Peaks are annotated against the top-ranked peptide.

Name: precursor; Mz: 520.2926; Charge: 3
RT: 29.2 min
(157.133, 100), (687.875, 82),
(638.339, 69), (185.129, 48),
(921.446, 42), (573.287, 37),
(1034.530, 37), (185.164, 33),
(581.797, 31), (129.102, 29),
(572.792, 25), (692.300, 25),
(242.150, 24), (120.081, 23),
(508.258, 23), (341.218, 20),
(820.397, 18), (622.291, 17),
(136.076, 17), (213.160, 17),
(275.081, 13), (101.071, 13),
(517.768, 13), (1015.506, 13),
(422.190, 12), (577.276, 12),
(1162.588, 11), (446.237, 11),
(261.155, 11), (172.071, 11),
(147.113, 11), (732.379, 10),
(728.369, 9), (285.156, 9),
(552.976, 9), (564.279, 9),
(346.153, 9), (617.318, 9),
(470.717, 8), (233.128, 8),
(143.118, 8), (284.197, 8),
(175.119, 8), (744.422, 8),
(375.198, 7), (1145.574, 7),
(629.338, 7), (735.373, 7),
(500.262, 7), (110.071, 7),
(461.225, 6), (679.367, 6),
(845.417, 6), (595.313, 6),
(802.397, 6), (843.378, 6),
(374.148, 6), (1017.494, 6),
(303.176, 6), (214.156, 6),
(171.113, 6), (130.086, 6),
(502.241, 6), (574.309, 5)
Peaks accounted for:
147.113	y1
261.155	y3
375.198	y4
446.237	y5
577.276	y6
692.300	y7
820.397	y8
921.446	y9
461.225	y9++
1034.530	y10
517.768	y10++
1162.588	y11
581.797	y11++
638.339	y12++
687.875	y13++
744.422	y14++
185.129	b2
284.197	b3
129.102	y1-H2O
130.086	y1-NH3
1017.494	y10-NH3
572.792	y11-H2O++
573.287	y11-NH3++
629.338	y12-H2O++
679.367	y13-NH3++
157.133	a2
172.071	NG internal
185.164	LV-CO internal
213.160	LV internal
214.156	LQ-CO internal
242.150	LQ internal
341.218	VLQ internal
374.148	MANG internal
101.071	Imm-Q
Hits:
#1 ALVLQLTKDMANGGK 0.99
Formula: C67H119N19O21S
Share of listed intensity explained: 73%
Cleavages seen: 13 of 14
Neutral mass: 1557.856 Da
Order not shown by the fragments: none

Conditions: The biological material was derived from Akkermansia muciniphila ATCC BAA-835. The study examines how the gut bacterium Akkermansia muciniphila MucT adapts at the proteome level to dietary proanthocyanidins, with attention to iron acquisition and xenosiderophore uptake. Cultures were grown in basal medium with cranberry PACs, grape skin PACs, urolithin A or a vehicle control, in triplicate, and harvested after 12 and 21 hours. Sample conditions: strain: MucT (ATCC BAA-835); material: cells; medium: basal medium; treatment: vehicle control; time: 21 h. Proteolytic enzyme: trypsin. Instrument and fragmentation method: Orbitrap Exploris 480, HCD.